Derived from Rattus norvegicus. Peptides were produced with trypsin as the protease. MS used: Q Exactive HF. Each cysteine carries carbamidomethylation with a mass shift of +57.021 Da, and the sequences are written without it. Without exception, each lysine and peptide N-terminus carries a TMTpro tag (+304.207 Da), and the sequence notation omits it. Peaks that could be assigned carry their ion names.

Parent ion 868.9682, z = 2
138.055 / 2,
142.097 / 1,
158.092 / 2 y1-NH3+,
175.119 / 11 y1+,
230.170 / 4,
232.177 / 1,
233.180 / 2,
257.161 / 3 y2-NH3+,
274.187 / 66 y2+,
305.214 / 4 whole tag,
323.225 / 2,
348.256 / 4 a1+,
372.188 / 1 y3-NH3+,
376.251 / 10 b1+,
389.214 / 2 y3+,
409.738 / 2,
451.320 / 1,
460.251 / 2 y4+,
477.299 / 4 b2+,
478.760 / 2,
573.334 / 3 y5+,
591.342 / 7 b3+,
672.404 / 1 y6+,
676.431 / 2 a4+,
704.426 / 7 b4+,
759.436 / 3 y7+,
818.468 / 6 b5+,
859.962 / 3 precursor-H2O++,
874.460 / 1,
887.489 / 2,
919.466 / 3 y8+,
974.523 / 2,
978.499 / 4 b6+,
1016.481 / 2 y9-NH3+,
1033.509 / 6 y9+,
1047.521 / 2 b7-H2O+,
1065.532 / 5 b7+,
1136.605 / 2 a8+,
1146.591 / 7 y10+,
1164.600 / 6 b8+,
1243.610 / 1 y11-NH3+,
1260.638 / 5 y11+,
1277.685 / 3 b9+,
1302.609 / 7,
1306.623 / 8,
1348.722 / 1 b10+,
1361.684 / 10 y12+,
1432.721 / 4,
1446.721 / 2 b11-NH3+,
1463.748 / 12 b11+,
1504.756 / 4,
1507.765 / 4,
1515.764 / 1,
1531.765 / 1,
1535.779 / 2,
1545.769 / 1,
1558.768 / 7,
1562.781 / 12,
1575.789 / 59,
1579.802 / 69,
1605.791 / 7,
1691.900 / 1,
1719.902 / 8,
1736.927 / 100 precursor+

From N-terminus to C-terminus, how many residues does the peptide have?
13 amino acid residues.

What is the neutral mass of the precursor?
By the relation M = (m/z − 1.00728) × 2, M is 1735.922 Da.

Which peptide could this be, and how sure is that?
ATNLNCSVIADVR
Est. probability: 99%

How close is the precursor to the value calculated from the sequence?
The deviation from the calculated m/z of 868.9679 is +0.4 ppm.

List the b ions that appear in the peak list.
b1, b2, b3, b4, b5, b6, b7, b8, b9, b10 and b11.

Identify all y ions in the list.
y1, y2, y3, y4, y5, y6, y7, y8, y9, y10, y11 and y12.

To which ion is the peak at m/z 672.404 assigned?
At m/z 672.404: y6+, corresponding to the last 6 residues (VIADVR), charge 1+.